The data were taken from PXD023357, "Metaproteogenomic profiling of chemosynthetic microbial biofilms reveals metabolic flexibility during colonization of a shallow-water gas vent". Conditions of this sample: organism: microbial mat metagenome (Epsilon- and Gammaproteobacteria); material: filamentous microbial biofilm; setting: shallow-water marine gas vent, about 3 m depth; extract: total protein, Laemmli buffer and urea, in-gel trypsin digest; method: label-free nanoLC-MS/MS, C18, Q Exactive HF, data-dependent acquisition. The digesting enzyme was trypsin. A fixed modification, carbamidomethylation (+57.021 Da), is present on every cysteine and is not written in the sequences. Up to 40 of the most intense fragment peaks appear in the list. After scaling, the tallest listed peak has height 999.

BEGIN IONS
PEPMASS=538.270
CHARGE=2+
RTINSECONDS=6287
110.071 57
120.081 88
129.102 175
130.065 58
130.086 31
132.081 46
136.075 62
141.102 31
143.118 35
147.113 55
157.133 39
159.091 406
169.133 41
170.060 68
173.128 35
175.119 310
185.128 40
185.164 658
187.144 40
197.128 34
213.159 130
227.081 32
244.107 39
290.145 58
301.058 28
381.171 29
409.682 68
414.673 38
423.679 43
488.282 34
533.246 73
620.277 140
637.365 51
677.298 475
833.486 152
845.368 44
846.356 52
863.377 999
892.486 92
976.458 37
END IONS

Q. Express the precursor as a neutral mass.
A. 1074.525 Da; that is (m/z − 1.00728) times 2.

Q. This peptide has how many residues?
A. Residue count: 9.

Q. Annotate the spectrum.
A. y1 175.12 | y2 290.15 | y4 533.25 | y5 620.28 | y6 677.30 | y7 863.38 | y8 976.46 | b2 213.16 | y7-18 845.37 | y7-17 846.36 | y7-17^2 423.68 | a2 185.16 | int(WG) 244.11 | imm W 159.09

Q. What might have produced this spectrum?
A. VIWGSGWDR
Confidence in the match: 99%